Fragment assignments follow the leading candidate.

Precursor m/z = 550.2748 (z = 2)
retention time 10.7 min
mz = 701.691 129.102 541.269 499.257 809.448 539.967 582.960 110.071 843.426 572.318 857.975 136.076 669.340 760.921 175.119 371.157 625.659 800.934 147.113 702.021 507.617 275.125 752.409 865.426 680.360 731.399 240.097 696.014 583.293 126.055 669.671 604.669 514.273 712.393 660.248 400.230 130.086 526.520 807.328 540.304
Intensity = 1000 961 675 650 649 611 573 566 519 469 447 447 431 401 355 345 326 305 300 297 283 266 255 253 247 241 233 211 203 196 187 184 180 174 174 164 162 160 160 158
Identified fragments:
y1	147.113
y5	680.360
y6	843.426
y1-H2O	129.102
y1-NH3	130.086
b2-NH3	240.097
b6-H2O	807.328
precursor-H2O(2+)	541.269
imm Y	136.076
Plausible peptides:
1. QQYEEFKK (strong, 90%)
Modified residues: none
Molecular formula: C50H74N12O16
Theoretical neutral mass: 1098.5346 Da
Error: +0.4 ppm
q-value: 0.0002
Protein match: Uncharacterized protein (Amuc_1034, B2UQX5)
Organism: Akkermansia muciniphila
Precursor neutral mass: 1098.535 Da

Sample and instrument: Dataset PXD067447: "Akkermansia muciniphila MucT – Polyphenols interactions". Organism of origin: Akkermansia muciniphila ATCC BAA-835. Sample conditions: strain: MucT (ATCC BAA-835); material: cells; medium: basal medium; treatment: vehicle control; time: 12 h. Digestion was done with trypsin. The instrument in this experiment was Orbitrap Exploris 480; ions were fragmented by HCD.